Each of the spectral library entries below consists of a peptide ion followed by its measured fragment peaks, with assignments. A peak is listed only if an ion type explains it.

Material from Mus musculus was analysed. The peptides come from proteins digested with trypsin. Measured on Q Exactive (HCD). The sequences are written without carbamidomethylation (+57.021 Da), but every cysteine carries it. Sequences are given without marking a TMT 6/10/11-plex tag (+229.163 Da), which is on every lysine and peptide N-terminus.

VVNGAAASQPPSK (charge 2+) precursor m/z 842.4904
• 230.170 → 57 = cleaved tag
• 301.243 → 22 = a1
• 329.238 → 34 = b1
• 376.275 → 12 = y1
• 400.311 → 4 = a2
• 428.307 → 15 = b2
• 463.306 → 3 = y2
• 514.354 → 3 = a3
• 542.349 → 12 = b3
• 560.359 → 15 = y3
• 599.371 → 9 = b4
• 639.401 → 2 = y4-H2O
• 642.413 → 6 = a5
• 657.412 → 100 = y4
• 670.407 → 18 = b5
• 713.450 → 3 = a6
• 741.444 → 18 = b6
• 767.460 → 2 = y5-H2O
• 768.445 → 5 = y5-NH3
• 785.469 → 2 = y5
• 812.480 → 14 = b7
• 833.976 → 3 = prec-NH3++
• 872.502 → 7 = y6
• 881.505 → 5 = b8-H2O
• 899.512 → 12 = b8
• 943.539 → 5 = y7
• 999.573 → 4 = a9
• 1009.560 → 9 = b9-H2O
• 1014.571 → 5 = y8
• 1027.568 → 17 = b9
• 1142.628 → 3 = y10
• 1355.739 → 4 = y12
Certainty: 0.99

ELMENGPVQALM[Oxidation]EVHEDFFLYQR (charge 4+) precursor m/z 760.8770
• 101.071 → 27 = imm. Q
• 102.055 → 27 = imm. E
• 104.053 → 26 = imm. M
• 110.071 → 75 = imm. H
• 120.081 → 51 = imm. F
• 136.075 → 47 = imm. Y
• 144.076 → 6 = int. NG-CO
• 155.081 → 33 = int. GP
• 158.092 → 7 = y1-NH3
• 169.133 → 64 = int. PV-CO
• 172.071 → 7 = int. NG
• 172.108 → 9 = int. QA-CO
• 175.119 → 45 = y1
• 197.128 → 43 = int. PV
• 200.103 → 12 = int. QA
• 226.082 → 15 = int. EN-H2O
• 228.134 → 9 = int. VQ
• 230.170 → 60 = cleaved tag
• 244.092 → 8 = int. EN
• 254.149 → 8 = int. GPV
• 267.109 → 6 = int. HE
• 269.124 → 8 = int. NGP
• 286.151 → 10 = y2-NH3
• 303.177 → 10 = y2
• 313.186 → 6 = int. QAL
• 325.186 → 15 = int. PVQ
• 331.217 → 8 = a1
• 359.212 → 43 = b1
• 366.177 → 6 = int. EVH
• 382.135 → 8 = int. HED
• 396.224 → 11 = int. PVQA
• 444.301 → 11 = a2
• 449.214 → 9 = y3-NH3
• 466.240 → 27 = y3
• 472.296 → 82 = b2
• 575.341 → 9 = a3
• 579.320 → 33 = y4
• 603.336 → 100 = b3
• 627.797 → 19 = y9++
• 704.385 → 13 = a4
• 726.392 → 21 = y5
• 732.378 → 85 = b4
• 818.427 → 8 = a5
• 846.421 → 37 = b5
• 873.461 → 48 = y6
• 885.431 → 19 = b6-H2O
• 886.420 → 25 = b6-NH3
• 903.442 → 92 = b6
• 988.489 → 34 = y7
• 1099.564 → 8 = b8
• 1117.529 → 34 = y8
• 1254.588 → 97 = y9
• 1353.659 → 10 = y10
• 1482.697 → 6 = y11
Certainty: 0.99

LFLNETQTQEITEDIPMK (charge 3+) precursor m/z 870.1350
• 101.071 → 10 = imm. Q
• 102.055 → 7 = imm. E
• 120.080 → 1 = imm. F
• 187.143 → 3 = int. IT-CO
• 197.128 → 5 = int. IT-H2O
• 203.102 → 5 = int. ET-CO
• 212.102 → 12 = int. TQ-H2O
• 213.086 → 9 = int. ET-H2O
• 215.138 → 9 = int. IT
• 225.122 → 2 = int. EI-H2O
• 227.065 → 1 = int. ED-H2O
• 230.112 → 25 = int. TQ
• 230.169 → 27 = cleaved tag
• 231.096 → 8 = int. ET
• 240.097 → 4 = int. QE-H2O
• 243.133 → 2 = int. EI
• 244.092 → 3 = int. NE
• 245.076 → 3 = int. ED
• 258.107 → 12 = int. QE
• 302.687 → 7 = y3++
• 313.149 → 3 = int. TQT-H2O
• 315.258 → 4 = a1
• 326.170 → 5 = int. DIP
• 328.112 → 3 = int. TED-H2O
• 331.159 → 2 = int. TQT
• 341.144 → 3 = int. ETQ-H2O
• 343.253 → 12 = b1
• 346.123 → 16 = int. TED
• 359.154 → 11 = int. ETQ
• 359.227 → 1 = y4++
• 371.191 → 2 = int. QEI
• 376.274 → 38 = y1
• 459.207 → 3 = int. ITED
• 462.325 → 2 = a2
• 490.320 → 16 = b2
• 507.314 → 12 = y2
• 575.409 → 2 = a3
• 579.819 → 6 = y8-NH3++
• 586.355 → 2 = y3-H2O
• 588.331 → 3 = y8++
• 603.404 → 15 = b3
• 604.366 → 100 = y3
• 643.847 → 2 = y9-H2O++
• 708.369 → 2 = y10-NH3++
• 717.448 → 24 = b4
• 818.493 → 4 = a5
• 832.476 → 5 = y5
• 846.488 → 21 = b5
• 919.540 → 2 = a6
• 929.525 → 4 = b6-H2O
• 947.535 → 14 = b6
• 961.518 → 3 = y6
• 1047.598 → 3 = a7
• 1057.583 → 3 = b7-H2O
• 1062.565 → 5 = y7
• 1075.593 → 12 = b7
• 1158.631 → 3 = b8-H2O
• 1175.650 → 1 = y8
• 1176.642 → 6 = b8
• 1304.698 → 3 = b9
• 1433.740 → 4 = b10
Certainty: 0.99